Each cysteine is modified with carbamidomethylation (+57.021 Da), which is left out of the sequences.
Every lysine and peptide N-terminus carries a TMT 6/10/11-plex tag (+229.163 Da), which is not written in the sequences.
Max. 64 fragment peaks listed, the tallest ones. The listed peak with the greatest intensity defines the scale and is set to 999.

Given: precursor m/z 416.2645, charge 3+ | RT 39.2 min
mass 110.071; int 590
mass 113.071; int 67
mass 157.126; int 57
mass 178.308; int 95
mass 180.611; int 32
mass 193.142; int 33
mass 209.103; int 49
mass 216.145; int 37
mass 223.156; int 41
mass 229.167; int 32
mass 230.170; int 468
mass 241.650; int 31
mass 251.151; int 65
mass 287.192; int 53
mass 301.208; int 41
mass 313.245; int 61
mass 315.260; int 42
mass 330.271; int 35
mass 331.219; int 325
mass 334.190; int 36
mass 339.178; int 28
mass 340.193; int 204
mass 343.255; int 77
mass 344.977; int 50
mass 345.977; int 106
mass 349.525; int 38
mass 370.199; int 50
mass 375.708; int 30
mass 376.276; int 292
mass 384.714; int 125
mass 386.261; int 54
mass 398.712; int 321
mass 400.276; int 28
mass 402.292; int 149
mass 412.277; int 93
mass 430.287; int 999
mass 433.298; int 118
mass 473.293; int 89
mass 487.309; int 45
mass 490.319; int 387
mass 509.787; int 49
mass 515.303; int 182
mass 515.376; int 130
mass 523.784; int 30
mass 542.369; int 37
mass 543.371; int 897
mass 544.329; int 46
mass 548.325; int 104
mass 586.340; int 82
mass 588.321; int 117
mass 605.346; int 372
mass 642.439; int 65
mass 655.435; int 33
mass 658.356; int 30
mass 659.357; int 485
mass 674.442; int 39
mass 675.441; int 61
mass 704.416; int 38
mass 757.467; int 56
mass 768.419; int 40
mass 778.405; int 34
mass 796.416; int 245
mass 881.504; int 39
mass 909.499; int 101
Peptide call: TVLVDNK
Confidence: 0.99
Close rivals: none in contention
Mods: only the fixed ones
Elemental formula: C50[13C]8H101N11[15N]2O16
Monoisotopic mass: 1245.7698 Da
Explained intensity: 51%
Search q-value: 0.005
Residues the ladder does not order: none
Ions assigned: {"tag ion": 230.170, "b1": 331.219, "y1": 376.276, "a2": 402.292, "b2-H2O": 412.277, "b2": 430.287, "y2-NH3": 473.293, "y2": 490.319, "a3": 515.376, "b3": 543.371, "y3-NH3": 588.321, "y3": 605.346, "b4": 642.439, "y4": 704.416, "b5": 757.467}

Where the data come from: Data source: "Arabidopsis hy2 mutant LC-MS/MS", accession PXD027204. The sample was obtained from Arabidopsis thaliana. Sample details: strain: Col-4; material: seedlings; genotype: wild type; medium: half-strength Murashige and Skoog, 1% sucrose, agar; fraction: 5. The peptides result from digestion with trypsin. Setup: Orbitrap Fusion Lumos, HCD.